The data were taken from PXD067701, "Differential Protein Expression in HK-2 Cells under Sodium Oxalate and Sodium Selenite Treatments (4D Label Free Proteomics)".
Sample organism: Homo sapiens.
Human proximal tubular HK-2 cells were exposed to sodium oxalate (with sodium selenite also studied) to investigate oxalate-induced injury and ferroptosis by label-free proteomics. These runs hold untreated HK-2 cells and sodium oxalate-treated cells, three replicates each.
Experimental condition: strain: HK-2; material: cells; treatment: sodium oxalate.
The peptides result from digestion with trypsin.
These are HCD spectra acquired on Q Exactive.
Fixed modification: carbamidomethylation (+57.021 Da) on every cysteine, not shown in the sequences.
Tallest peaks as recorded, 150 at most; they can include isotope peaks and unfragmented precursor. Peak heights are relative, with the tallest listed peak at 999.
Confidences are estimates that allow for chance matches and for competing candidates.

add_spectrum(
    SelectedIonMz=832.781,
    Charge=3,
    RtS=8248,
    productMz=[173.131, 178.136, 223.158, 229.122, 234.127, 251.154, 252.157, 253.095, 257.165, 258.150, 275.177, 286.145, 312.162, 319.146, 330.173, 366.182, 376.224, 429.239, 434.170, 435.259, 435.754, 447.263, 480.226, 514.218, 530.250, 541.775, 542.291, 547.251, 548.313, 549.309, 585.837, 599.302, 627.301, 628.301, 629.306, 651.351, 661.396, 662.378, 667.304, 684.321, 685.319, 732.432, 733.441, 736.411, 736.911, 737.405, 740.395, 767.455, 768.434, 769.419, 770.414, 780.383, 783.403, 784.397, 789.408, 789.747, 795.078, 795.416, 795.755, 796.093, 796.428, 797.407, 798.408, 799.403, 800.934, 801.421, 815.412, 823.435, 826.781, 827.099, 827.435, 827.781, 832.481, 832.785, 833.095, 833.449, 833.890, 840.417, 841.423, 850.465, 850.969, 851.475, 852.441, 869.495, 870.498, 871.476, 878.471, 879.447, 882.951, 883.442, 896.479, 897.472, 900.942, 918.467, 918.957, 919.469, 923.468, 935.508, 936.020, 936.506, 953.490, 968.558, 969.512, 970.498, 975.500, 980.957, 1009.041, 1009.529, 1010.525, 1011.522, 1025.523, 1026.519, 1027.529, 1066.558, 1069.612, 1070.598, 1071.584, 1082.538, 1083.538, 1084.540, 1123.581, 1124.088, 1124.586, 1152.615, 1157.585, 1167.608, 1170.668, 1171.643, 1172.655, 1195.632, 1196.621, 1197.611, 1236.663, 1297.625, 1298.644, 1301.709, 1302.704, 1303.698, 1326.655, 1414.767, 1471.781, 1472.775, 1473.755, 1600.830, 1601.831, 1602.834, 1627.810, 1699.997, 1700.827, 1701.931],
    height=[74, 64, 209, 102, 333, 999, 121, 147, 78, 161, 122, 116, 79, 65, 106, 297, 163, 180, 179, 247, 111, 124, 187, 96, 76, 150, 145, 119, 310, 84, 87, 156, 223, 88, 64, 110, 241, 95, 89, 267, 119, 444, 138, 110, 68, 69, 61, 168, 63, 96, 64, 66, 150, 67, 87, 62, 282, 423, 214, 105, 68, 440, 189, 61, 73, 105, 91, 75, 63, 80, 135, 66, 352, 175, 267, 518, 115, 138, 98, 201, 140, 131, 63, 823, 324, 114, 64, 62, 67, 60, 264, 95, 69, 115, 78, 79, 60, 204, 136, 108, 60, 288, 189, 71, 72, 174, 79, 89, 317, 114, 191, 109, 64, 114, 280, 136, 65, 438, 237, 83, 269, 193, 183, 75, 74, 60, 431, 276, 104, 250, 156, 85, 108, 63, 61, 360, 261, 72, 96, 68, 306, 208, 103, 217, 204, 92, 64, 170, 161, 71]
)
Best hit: SLLDLPEQDAQHLPRREPEPR, probability 90%
Modified residues: none | Formula: C107H174N34O35 | From protein: Homeobox protein Nkx-2.8 (NKX2-8, O15522) | Residues: 13-33 | Order not fixed by the main ion series: S1-D4, L5-Q8, D9-A10, Q11-R15, E17-R21
Assignments:
- 627.301: y5
- 783.403: y6
- 1414.767: y11
- 1600.830: y13
- 800.934: y13++
- 429.239: b4
- 896.479: b8
- 1082.538: b10
- 935.508: b16++
- 1025.523: y17-H2O++
- 1196.621: y20-NH3++
- 878.471: b8-H2O
- 879.447: b8-NH3
- 173.131: a2
- 826.781: precursor-H2O+++
- 827.099: precursor-NH3+++
- 628.301: y5 13C
- 629.306: y5 13C2
- 827.435: precursor-NH3+++ 13C
- 1083.538: b10 13C
- 1084.540: b10 13C2
- 1601.831: y13 13C
- 1602.834: y13 13C2